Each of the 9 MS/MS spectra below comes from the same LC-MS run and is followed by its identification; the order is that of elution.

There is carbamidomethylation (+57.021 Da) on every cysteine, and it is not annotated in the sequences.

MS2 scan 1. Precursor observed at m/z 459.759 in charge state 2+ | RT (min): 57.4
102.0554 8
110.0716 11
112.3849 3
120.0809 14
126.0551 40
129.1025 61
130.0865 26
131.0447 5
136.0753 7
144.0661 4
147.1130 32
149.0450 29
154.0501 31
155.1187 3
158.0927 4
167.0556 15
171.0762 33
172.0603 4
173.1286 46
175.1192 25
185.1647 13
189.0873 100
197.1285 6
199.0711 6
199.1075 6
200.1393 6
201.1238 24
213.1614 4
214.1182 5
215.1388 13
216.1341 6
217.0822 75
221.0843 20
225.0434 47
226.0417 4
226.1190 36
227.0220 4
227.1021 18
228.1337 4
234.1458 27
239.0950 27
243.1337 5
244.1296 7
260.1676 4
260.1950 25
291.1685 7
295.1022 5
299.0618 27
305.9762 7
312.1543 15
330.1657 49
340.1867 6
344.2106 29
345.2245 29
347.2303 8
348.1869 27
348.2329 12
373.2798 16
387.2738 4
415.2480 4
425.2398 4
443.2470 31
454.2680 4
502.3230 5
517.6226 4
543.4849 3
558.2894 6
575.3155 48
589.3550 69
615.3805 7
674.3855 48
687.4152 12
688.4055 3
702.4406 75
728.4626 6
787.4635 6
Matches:
#1 SEISELLK	0.90
Matched peaks: imm. E (102.0554), y1-H2O (129.1025), y1-NH3 (130.0865), y1 (147.1130), a2 (189.0873), b2-H2O (199.0711), b2 (217.0822), y2 (260.1950), b3-H2O (312.1543), b3 (330.1657), y3 (373.2798), int ISEL (443.2470), y4 (502.3230), y5 (589.3550), y6 (702.4406)

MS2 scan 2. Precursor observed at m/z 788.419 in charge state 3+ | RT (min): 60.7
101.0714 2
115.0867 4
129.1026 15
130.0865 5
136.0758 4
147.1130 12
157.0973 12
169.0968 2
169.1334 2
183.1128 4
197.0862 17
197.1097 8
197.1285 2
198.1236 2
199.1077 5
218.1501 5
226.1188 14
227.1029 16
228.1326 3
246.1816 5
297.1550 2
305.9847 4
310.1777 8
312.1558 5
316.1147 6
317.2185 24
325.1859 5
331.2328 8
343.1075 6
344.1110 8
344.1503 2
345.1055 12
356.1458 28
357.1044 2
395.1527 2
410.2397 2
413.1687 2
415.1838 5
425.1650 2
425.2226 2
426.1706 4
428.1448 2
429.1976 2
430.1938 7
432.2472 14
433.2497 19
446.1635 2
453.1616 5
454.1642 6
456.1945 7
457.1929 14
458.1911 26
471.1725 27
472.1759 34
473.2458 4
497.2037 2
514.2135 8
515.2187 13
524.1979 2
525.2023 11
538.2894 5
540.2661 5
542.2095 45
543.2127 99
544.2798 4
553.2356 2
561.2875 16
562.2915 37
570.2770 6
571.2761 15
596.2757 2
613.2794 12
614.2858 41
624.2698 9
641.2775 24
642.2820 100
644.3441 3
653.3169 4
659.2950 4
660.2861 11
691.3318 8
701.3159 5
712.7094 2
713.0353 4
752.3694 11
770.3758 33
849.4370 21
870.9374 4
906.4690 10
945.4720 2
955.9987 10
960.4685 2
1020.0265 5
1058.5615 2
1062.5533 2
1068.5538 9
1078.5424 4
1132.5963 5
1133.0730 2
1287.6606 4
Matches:
#1 VGAPQVAYRETITQPVDVEYK	0.90
Matched peaks: imm. Q (101.0714), a2 (129.1026), y1-NH3 (130.0865), imm. Y (136.0758), y1 (147.1130), b2 (157.0973), b3 (228.1326), y2 (310.1777), b4 (325.1859), y7(2+) (425.2226), y4 (538.2894), y5 (653.3169), y18(3+) (712.7094), y7 (849.4370), y14(2+) (870.9374), y15(2+) (906.4690), y16(2+) (955.9987), y8-NH3 (960.4685), y17(2+) (1020.0265), y18(2+) (1068.5538), y9 (1078.5424), y20(2+) (1132.5963)

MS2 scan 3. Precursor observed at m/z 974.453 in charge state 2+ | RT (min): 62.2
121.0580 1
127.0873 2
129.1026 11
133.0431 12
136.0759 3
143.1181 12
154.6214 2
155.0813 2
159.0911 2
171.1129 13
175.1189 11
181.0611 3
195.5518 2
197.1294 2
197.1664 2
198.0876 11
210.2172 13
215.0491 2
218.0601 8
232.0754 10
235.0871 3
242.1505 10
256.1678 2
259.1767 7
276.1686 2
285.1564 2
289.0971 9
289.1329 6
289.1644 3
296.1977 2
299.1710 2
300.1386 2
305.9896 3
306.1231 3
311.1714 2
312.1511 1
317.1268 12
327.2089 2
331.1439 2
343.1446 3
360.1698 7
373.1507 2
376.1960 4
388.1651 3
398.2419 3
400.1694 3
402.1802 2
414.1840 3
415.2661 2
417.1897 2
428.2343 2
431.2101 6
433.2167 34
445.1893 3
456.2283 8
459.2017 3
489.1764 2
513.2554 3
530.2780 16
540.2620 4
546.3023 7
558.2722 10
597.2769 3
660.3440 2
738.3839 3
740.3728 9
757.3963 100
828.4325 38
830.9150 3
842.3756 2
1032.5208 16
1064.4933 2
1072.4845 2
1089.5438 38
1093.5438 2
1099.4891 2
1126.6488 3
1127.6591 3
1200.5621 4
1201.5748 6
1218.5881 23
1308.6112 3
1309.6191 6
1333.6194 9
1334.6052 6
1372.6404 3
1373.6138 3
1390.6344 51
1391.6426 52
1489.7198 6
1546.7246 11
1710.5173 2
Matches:
#1 GLACGVGDEGGFAPNLGSNR	0.99
Matched peaks: imm. C(cam) (133.0431), a2 (143.1181), b2 (171.1129), y1 (175.1189), int CG (218.0601), int AC (232.0754), b3 (242.1505), int NLG (285.1564), int ACG (289.0971), y2 (289.1644), int CGV (317.1268), y3 (376.1960), int ACGV (388.1651), b4 (402.1802), a5 (431.2101), y4 (433.2167), b5 (459.2017), a6 (530.2780), b6-H2O (540.2620), y5 (546.3023), b6 (558.2722), b7-H2O (597.2769), y6 (660.3440), y7-NH3 (740.3728), y7 (757.3963), y8 (828.4325), y10 (1032.5208), y11 (1089.5438), y12 (1218.5881), y13 (1333.6194), y14-H2O (1372.6404), y14-NH3 (1373.6138), y14 (1390.6344), y14+i (1391.6426), y15 (1489.7198), y16 (1546.7246)

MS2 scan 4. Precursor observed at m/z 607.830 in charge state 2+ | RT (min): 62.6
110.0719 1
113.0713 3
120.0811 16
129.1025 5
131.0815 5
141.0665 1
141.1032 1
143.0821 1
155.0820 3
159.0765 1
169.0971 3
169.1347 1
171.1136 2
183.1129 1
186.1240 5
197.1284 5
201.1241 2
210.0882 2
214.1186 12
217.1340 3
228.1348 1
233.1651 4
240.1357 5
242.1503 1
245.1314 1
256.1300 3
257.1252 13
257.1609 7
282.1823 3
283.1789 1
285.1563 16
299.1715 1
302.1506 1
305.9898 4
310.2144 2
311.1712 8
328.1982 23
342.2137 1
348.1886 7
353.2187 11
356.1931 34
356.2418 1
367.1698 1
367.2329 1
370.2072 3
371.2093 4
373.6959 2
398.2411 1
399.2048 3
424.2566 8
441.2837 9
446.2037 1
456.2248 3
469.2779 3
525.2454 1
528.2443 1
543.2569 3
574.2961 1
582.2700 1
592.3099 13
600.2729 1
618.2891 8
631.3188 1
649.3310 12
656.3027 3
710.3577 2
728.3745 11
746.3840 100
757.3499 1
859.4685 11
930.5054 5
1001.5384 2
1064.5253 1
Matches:
#1 GGVAAIPGPFGSGK	0.99
Matched peaks: imm. F (120.0811), y1-H2O (129.1025), int AA (143.0821), int PG (155.0820), int VA (171.1136), a3 (186.1240), b3 (214.1186), int GVA (228.1348), int VAA (242.1503), a4 (257.1609), int AIP (282.1823), b4 (285.1563), int GVAA (299.1715), int GPF (302.1506), a5 (328.1982), y4 (348.1886), int AAIP (353.2187), b5 (356.1931), y8(2+) (373.6959), int PGPF (399.2048), a6 (441.2837), int PFGSG (446.2037), int PGPFG (456.2248), b6 (469.2779), int PGPFGS (543.2569), y6-H2O (574.2961), y6 (592.3099), y7-H2O (631.3188), y7 (649.3310), y8-H2O (728.3745), y8 (746.3840), y9 (859.4685), y10 (930.5054), y11 (1001.5384)

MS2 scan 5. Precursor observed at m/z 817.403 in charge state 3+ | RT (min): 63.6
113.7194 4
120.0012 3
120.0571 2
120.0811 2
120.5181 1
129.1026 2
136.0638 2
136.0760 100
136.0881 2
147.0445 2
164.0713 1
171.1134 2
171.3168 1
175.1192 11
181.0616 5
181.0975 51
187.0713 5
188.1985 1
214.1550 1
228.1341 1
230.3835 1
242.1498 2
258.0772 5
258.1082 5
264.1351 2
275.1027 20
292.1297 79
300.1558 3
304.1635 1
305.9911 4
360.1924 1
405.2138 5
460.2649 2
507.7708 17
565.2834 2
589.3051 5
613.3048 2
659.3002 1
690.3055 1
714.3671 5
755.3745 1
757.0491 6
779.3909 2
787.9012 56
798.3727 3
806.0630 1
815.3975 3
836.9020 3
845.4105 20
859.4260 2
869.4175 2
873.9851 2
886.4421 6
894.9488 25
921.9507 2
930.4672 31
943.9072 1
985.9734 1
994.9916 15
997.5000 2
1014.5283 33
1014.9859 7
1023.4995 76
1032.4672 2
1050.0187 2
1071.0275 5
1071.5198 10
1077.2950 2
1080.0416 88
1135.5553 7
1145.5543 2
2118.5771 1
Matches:
#1 YQLGEAVDFANIDKAPEERER	0.99
Matched peaks: imm. F (120.0811), imm. Y (136.0760), int LG (171.1134), y1 (175.1192), int GE (187.0713), int QL-CO (214.1550), int NI (228.1341), int QL (242.1498), int GEA (258.1082), a2 (264.1351), b2-NH3 (275.1027), b2 (292.1297), int LGE (300.1558), y2 (304.1635), b3 (405.2138), y3 (460.2649), y8(2+) (507.7708), y9(2+) (565.2834), y4 (589.3051), y12(2+) (714.3671), y13-NH3(2+) (779.3909), y13(2+) (787.9012), y6-NH3 (798.3727), y6 (815.3975), y14-NH3(2+) (836.9020), y14(2+) (845.4105), y7-NH3 (869.4175), y7 (886.4421), y15(2+) (894.9488), y16-NH3(2+) (921.9507), y16(2+) (930.4672), y17(2+) (994.9916), y8-NH3 (997.5000), y8 (1014.5283), y18-NH3(2+) (1014.9859), y18(2+) (1023.4995), y19-H2O(2+) (1071.0275), y19-NH3(2+) (1071.5198), y19(2+) (1080.0416), y20-NH3(2+) (1135.5553)

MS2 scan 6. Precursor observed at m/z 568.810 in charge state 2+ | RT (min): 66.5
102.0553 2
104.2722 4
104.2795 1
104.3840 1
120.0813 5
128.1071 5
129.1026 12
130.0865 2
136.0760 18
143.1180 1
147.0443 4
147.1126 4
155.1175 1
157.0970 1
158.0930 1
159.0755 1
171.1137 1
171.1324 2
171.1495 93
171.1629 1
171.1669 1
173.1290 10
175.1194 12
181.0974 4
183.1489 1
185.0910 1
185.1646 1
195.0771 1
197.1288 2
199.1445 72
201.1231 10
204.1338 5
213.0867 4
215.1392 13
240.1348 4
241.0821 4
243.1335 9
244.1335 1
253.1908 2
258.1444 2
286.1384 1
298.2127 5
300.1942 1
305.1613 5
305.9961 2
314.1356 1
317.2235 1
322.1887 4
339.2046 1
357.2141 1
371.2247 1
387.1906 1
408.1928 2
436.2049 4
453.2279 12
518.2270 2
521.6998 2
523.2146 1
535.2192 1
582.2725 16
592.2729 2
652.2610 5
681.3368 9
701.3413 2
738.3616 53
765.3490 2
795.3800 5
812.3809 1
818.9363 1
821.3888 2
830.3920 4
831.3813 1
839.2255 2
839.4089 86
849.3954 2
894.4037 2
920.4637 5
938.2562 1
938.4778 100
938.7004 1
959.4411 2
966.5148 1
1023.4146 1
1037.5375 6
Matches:
#1 VVVTGVEMFR	0.99
Matched peaks: imm. E (102.0553), imm. F (120.0813), int GV-CO (129.1026), int GV (157.0970), y1-NH3 (158.0930), int TG (159.0755), a2 (171.1495), int VT-CO (173.1290), y1 (175.1194), b2 (199.1445), int VT (201.1231), int VTG-H2O (240.1348), int VTG (258.1444), int GVE (286.1384), b3 (298.2127), int VVT (300.1942), y2-NH3 (305.1613), y2 (322.1887), int VVTG (357.2141), int TGVE (387.1906), y3-NH3 (436.2049), y3 (453.2279), y4 (582.2725), y5 (681.3368), y6 (738.3616), y7 (839.4089), y8-H2O (920.4637), y8 (938.4778), y9 (1037.5375)

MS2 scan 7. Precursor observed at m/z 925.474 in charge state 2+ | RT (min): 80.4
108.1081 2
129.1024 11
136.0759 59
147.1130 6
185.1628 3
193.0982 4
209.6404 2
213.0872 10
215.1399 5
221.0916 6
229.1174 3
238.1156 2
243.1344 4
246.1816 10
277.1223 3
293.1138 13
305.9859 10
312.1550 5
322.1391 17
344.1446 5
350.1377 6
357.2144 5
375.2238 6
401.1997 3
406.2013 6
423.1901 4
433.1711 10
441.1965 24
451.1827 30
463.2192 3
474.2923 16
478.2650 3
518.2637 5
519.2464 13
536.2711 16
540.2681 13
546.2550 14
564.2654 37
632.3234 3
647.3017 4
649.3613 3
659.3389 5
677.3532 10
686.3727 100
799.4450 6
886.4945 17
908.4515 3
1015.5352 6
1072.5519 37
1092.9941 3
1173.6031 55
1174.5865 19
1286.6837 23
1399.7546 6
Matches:
#1 TGYELITGESIPDVEVK	0.99
Matched peaks: y1-H2O (129.1024), imm. Y (136.0759), y1 (147.1130), int GY-CO (193.0982), int PD (213.0872), int IT (215.1399), int GY (221.0916), int VE (229.1174), int EL (243.1344), y2 (246.1816), int YE (293.1138), int PDV (312.1550), b3 (322.1391), int DVE (344.1446), int GYE (350.1377), y3-H2O (357.2144), y3 (375.2238), a4 (423.1901), b4-H2O (433.1711), int PDVE (441.1965), b4 (451.1827), int GYEL (463.2192), y4 (474.2923), a5 (536.2711), int PDVEV (540.2681), b5-H2O (546.2550), b5 (564.2654), b6-H2O (659.3389), b6 (677.3532), y6 (686.3727), y8 (886.4945), y9 (1015.5352), y10 (1072.5519), y11 (1173.6031), y12 (1286.6837), y13 (1399.7546)

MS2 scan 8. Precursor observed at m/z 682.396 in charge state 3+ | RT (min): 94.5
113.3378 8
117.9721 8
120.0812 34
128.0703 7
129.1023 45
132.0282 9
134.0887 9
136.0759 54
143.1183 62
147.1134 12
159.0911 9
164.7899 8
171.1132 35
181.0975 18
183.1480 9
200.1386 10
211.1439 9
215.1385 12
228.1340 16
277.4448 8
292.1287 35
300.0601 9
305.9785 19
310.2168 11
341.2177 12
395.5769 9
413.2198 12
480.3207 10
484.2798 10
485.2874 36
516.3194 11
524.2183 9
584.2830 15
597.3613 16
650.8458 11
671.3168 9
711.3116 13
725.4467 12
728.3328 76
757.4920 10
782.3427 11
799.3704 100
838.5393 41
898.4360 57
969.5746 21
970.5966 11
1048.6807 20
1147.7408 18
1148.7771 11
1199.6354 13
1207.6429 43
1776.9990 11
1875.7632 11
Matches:
#1 AVIEAIKLPLVVAGSGNHEK	0.99
Matched peaks: y1-H2O (129.1023), a2 (143.1183), y1 (147.1134), b2 (171.1132), int LP-CO (183.1480), int LP (211.1439), int VAG (228.1340), y3 (413.2198), int PLVVA (480.3207), b5 (484.2798), y5 (584.2830), b6 (597.3613), y6 (671.3168), y7-NH3 (711.3116), b7 (725.4467), y7 (728.3328), y8-NH3 (782.3427), y8 (799.3704), b8 (838.5393), y9 (898.4360), b10 (1048.6807), b11 (1147.7408), y12 (1207.6429)

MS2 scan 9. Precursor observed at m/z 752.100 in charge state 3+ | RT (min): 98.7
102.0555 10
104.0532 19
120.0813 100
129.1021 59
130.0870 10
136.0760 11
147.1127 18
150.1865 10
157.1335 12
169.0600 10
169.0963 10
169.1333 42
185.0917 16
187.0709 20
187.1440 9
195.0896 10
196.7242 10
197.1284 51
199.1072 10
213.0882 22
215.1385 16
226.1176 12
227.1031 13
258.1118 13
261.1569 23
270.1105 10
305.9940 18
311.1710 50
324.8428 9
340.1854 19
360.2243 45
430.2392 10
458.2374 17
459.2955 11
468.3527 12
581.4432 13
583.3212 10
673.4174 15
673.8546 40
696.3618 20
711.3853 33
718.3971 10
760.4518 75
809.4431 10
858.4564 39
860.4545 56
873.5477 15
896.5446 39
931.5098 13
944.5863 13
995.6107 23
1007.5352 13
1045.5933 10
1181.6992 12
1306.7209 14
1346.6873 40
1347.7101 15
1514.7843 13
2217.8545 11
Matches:
#1 KLLIIAEDVEGEALSTLVVNK	0.99
Matched peaks: imm. E (102.0555), y1-H2O (129.1021), y1-NH3 (130.0870), y1 (147.1127), b3-H2O(2+) (169.1333), y2 (261.1569), y3 (360.2243), y4 (459.2955), b4 (468.3527), b5 (581.4432), y6 (673.4174), y7 (760.4518), y8 (873.5477), b8 (896.5446), y9 (944.5863), b9 (995.6107), b20-H2O(2+) (1045.5933), b11 (1181.6992)

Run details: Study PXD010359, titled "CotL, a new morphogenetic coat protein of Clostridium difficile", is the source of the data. The sample comes from Clostridioides difficile 630. Recorded for this sample: strain: 630; material: spores; extract: total spore proteins, urea 8 M. Digestion: trypsin. Setup: Q Exactive HF, HCD.